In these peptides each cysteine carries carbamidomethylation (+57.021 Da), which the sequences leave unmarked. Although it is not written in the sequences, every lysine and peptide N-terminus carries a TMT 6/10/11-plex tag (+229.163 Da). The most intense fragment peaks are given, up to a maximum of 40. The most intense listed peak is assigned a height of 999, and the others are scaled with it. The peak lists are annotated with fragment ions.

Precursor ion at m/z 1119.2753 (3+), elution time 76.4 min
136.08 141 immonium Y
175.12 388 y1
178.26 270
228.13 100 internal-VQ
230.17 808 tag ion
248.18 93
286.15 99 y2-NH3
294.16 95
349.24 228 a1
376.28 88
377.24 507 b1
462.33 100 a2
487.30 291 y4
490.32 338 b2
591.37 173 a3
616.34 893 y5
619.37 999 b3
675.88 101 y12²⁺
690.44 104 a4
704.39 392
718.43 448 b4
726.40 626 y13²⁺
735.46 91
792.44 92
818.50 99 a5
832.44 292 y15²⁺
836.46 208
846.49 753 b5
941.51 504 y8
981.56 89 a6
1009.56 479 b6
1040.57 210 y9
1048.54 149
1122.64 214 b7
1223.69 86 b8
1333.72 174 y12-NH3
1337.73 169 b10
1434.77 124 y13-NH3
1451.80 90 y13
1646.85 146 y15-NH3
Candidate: FLEVQYLTGGLIEPDTPGRVPLDEALQR, 99%
Modifications: only the fixed ones; Molecular formula: C149[13C]4H244N37[15N]O46; Error: +0.4 ppm; Cleavages seen: 17 of 27; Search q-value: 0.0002; Neutral mass: 3354.804 Da

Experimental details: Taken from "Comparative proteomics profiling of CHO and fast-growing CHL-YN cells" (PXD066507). The sample was obtained from Cricetulus griseus. Conditions of this sample: tmt channels: CHO-K1-IgG cells, CHL-YN-IgG cells, lung tissue (triplicates); fraction: 12. Digested with trypsin. Fragmentation by HCD; spectra measured on Orbitrap Fusion Lumos.